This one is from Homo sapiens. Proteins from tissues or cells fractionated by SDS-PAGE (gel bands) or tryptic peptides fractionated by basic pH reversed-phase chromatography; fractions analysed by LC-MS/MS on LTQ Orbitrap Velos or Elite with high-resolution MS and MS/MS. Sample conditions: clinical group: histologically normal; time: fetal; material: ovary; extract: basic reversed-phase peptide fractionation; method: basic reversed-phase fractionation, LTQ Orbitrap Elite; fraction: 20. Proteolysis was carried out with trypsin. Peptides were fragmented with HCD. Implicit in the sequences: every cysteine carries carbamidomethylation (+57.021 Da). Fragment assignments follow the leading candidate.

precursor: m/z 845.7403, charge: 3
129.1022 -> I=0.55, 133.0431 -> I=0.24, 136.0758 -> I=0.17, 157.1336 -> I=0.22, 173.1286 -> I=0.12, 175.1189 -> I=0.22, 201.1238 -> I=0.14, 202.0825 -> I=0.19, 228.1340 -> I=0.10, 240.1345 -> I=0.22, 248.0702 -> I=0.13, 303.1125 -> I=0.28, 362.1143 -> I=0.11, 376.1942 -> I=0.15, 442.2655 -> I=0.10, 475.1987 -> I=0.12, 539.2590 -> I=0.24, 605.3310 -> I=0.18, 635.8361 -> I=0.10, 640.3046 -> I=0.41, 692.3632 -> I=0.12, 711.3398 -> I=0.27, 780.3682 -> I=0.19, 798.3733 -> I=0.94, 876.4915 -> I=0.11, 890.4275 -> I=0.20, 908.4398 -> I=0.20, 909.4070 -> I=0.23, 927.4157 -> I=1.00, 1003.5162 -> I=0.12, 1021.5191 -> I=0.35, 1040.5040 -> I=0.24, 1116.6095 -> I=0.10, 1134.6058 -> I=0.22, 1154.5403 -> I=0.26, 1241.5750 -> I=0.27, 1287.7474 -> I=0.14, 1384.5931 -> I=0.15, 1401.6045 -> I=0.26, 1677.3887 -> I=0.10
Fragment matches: 175.1189 -> y1 +R, 376.1942 -> y3 +SN, 539.2590 -> y4 +Y, 640.3046 -> y5 +T, 711.3398 -> y6 +A, 798.3733 -> y7 +S, 927.4157 -> y8 +E, 1040.5040 -> y9 +L, 1154.5403 -> y10 +N, 1241.5750 -> y11 +S, 1401.6045 -> y12 +C, 442.2655 -> b4, 605.3310 -> b5 +Y, 692.3632 -> b6 +S, 908.4398 -> b8 +ES, 1021.5191 -> b9 +L, 1134.6058 -> b10 +L, 780.3682 -> y7-H2O, 909.4070 -> y8-H2O, 890.4275 -> b8-H2O, 1003.5162 -> b9-H2O, 157.1336 -> a2, 173.1286 -> internal-SL-CO, 201.1238 -> internal-SL, 202.0825 -> internal-SN, 228.1340 -> internal-NL, 248.0702 -> internal-CS, 362.1143 -> internal-CSN, 475.1987 -> internal-LCSN, 133.0431 -> Imm-C(cam), 136.0758 -> Imm-Y
Top candidate: AIEKYSESLLCSNLESATYSNR (99%)
Modified residues: only the fixed ones
Elemental formula: C107H171N29O40S
Theoretical neutral mass: 2534.1959 Da
Share of listed intensity explained: 82%
Cleavages seen: 16 of 21
Source protein: Mitochondrial import receptor subunit TOM34 (TOMM34, Q15785)
Measured neutral mass: 2534.199 Da
Residues the ladder does not order: A1-K4, E7-S8, S20-N21